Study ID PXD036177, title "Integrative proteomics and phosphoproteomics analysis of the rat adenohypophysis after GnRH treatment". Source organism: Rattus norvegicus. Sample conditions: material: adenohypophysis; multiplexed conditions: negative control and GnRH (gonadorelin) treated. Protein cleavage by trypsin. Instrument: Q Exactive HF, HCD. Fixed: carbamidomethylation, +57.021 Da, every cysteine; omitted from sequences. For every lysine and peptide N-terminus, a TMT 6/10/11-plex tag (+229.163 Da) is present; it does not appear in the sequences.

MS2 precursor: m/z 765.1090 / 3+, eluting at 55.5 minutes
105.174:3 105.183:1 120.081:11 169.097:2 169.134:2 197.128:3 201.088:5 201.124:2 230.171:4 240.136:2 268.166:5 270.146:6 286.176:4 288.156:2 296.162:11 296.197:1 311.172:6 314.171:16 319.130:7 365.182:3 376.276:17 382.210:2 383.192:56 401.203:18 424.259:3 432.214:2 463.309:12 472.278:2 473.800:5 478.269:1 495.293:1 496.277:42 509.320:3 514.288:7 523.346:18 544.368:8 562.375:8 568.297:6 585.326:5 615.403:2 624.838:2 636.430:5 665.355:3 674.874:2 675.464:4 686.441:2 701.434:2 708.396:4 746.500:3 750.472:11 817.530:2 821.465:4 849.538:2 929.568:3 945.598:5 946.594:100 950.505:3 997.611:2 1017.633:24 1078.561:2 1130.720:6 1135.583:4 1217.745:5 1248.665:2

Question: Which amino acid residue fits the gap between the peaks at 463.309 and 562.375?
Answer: Taking the difference yields 99.066, in agreement with valine (V), residue mass 99.068.

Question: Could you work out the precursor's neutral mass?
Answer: 2292.305 Da = 3 × (m/z − 1.00728).

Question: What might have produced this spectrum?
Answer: YDSLLEQGLVEAALVSK (confidence 0.99)

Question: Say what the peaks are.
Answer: [(230.17, "whole tag"), (376.28, "y1"), (463.31, "y2"), (473.80, "y7²⁺"), (544.37, "y3-H2O"), (562.38, "y3"), (675.46, "y4"), (746.50, "y5"), (817.53, "y6"), (821.47, "b5"), (929.57, "y7-NH3"), (946.59, "y7"), (950.51, "b6"), (1078.56, "b7"), (1135.58, "b8"), (1248.67, "b9")]

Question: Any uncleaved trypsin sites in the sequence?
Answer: None present.